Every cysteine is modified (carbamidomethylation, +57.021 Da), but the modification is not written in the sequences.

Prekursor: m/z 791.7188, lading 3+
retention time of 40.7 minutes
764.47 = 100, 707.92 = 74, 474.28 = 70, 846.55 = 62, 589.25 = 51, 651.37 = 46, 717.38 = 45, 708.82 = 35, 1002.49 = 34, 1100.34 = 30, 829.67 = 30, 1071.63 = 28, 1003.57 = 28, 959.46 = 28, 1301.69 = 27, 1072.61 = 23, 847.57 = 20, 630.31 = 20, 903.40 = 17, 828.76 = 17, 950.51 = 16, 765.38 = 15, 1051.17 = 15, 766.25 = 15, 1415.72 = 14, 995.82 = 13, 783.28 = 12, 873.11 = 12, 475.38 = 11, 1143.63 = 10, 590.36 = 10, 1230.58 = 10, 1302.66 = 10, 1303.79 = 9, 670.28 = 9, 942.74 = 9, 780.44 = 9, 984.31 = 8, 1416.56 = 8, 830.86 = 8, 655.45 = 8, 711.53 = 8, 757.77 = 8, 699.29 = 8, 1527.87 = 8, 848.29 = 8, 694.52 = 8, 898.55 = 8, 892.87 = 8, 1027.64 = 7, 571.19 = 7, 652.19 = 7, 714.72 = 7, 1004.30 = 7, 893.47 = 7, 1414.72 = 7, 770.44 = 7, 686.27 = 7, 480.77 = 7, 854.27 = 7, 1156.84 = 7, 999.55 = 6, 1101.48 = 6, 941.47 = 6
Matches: {"ICDQISDAVLDAIIEQDPMAR": 0.99}
Modifications: only the fixed ones; Formula: C99H165N27O36S2; Monoisotopic mass: 2372.1352 Da; Mass error: -0.3 ppm; Bond coverage: 10 of 20; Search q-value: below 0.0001; Organism: Eubacterium limosum; Observed mass: 2372.135 Da; Stretches of unproven order: I1-I5, S6-A8, L10-D11, E15-Q16, P18-A20
Identified fragments:
y4: 474.28
y4 isotope: 475.38
y5: 589.25
y5 isotope: 590.36
b5: 630.31
b12 2+: 651.37
y12 2+: 686.27
b13 2+: 707.92
y6 or b6: 717.38
b14 2+: 764.47
y15 2+ or b15 2+: 828.76
y7: 846.55
y7 isotope: 847.57
b16 2+: 892.87
b8: 903.40
b17 2+: 950.51
y8: 959.46
b9: 1002.49
b9 isotope: 1003.57
y9: 1072.61
b20 2+: 1100.34
y10: 1143.63
b11: 1230.58
b12: 1301.69
b12 isotope: 1302.66
b13: 1414.72
b14: 1527.87

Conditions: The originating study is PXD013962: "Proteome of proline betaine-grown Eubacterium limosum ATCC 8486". The sample was obtained from Eubacterium limosum. Experimental condition: strain: ATCC 8486; material: cells; medium: defined medium with 50 mM proline betaine; treatment: growth substrate proline betaine. Peptides were generated by digestion with trypsin. The peptides were measured on Orbitrap Fusion. Fragment masses are of low resolution, good to about 0.5 m/z.